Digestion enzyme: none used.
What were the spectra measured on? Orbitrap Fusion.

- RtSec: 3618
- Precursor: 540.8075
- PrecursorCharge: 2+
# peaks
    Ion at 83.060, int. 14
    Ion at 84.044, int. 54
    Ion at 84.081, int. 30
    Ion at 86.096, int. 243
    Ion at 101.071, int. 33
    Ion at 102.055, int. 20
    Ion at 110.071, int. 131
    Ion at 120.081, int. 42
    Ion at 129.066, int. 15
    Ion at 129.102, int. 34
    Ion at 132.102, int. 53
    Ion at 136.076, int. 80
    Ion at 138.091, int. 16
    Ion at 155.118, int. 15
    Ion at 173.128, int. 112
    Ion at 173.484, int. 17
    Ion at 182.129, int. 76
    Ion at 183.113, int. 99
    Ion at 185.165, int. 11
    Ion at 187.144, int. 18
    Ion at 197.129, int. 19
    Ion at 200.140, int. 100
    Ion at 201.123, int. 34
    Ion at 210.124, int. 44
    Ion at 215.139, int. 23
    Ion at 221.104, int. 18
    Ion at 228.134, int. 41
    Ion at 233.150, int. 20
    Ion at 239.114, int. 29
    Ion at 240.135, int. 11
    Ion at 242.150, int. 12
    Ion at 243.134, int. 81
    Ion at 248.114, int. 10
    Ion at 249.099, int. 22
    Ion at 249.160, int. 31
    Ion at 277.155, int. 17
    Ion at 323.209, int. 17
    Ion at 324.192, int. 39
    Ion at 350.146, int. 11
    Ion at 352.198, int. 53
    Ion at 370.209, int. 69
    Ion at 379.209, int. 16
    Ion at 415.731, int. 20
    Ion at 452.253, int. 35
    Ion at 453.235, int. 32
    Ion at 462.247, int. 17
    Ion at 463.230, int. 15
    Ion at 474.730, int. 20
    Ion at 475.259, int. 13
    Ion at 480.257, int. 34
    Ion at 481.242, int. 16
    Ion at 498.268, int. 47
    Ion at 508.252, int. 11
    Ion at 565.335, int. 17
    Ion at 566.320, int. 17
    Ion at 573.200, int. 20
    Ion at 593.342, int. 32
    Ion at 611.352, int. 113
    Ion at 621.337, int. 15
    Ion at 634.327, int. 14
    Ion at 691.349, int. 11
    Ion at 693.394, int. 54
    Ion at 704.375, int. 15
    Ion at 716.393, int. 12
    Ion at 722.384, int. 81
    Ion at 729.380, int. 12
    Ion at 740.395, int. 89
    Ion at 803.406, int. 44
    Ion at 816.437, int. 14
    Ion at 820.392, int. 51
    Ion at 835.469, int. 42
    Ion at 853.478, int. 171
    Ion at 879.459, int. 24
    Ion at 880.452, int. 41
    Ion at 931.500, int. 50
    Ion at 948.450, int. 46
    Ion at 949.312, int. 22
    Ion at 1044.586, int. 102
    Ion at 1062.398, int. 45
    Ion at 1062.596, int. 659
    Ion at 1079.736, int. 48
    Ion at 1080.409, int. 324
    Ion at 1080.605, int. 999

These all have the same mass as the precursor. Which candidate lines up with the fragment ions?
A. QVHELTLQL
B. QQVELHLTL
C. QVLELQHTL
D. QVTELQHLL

The answer is C. Matched b and y ions per candidate: 4 for A, 4 for B, 9 for C and 4 for D.

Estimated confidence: 0.99
Ions assigned:
ion	m/z
imm(E-H2O)	84.044
imm(L/I)	86.096
a1	101.071
imm(E)	102.055
imm(H)	110.071
y1	132.102
a2	200.140
b2-H2O	210.124
y2-H2O	215.139
b2	228.134
y2	233.150
b3-H2O	323.209
b3-NH3	324.192
y3-H2O	352.198
y3	370.209
internal-LQH	379.209
b7-H2O 2+	415.731
b4-H2O	452.253
b4-NH3	453.235
b8 2+	475.259
y4-H2O	480.257
y4-NH3	481.242
y4	498.268
internal-ELQH	508.252
b5-H2O	565.335
b5-NH3	566.320
y5-H2O	593.342
y5	611.352
b6-H2O	693.394
y6-H2O	722.384
y6	740.395
y7-H2O	835.469
y7	853.478
b8-H2O	931.500
precursor	1080.605